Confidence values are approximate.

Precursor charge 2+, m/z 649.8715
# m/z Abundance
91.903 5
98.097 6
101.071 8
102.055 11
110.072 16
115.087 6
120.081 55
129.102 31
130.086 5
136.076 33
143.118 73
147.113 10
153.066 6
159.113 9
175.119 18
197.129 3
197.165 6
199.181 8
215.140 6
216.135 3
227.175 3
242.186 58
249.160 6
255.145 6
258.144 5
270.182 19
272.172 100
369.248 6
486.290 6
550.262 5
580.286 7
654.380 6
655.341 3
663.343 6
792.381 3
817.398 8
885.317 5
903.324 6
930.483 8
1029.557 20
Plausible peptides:
1. [Carbamidomethyl]-LVVLNAQEVEK, probability 35%
2. another sequence or form, probability 65%
Matched peaks: 101.071 [imm Q], 102.055 [imm E], 129.102 [y1-H2O], 130.086 [y1-NH3], 143.118 [a1], 147.113 [y1], 242.186 [a2], 258.144 [y2-H2O], 270.182 [b2], 369.248 [b3], 817.398 [y7], 930.483 [y8], 1029.557 [y9]

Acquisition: Protease: trypsin. Spectra were acquired by HCD fragmentation; the instrument was Q Exactive HF.